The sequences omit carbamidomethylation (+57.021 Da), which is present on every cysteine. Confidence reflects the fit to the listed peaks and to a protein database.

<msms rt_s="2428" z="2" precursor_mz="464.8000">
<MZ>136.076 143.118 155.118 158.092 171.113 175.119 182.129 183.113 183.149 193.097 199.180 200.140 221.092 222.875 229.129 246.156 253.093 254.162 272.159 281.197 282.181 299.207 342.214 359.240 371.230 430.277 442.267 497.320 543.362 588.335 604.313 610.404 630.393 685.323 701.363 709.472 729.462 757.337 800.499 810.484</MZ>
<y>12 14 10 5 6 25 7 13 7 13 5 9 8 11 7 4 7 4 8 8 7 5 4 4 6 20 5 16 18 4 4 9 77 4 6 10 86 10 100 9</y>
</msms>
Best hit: KAVSLAIAR
Estimated probability: 99%
Modifications: none
Calculated mass: 927.5866 Da
Precursor mass error: -1.2 ppm
Protein: Proteasome subunit beta (KK1_009363, A0A151TSU6)
Position in protein: 171-179
Protein's organism: Cajanus cajan
Neutral mass: 927.585 Da
Fragment ions: 143.12 -> AV-CO internal, 158.09 -> y(1)-NH3, 171.11 -> AV internal, 175.12 -> y(1), 182.13 -> b(2)-H2O, 183.11 -> b(2)-NH3, 200.14 -> b(2), 229.13 -> y(2)-NH3, 246.16 -> y(2), 272.16 -> SLA internal, 281.20 -> b(3)-H2O, 282.18 -> b(3)-NH3, 299.21 -> b(3), 342.21 -> y(3)-NH3, 359.24 -> y(3), 371.23 -> AVSL internal, 430.28 -> y(4), 543.36 -> y(5), 630.39 -> y(6), 729.46 -> y(7), 800.50 -> y(8)

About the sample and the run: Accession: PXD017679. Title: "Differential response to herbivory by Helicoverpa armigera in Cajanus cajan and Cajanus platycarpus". The specimen is from Cajanus cajan. Conditions of this sample: material: leaf. The proteins underwent trypsin digestion. What were the spectra measured on? Q Exactive HF.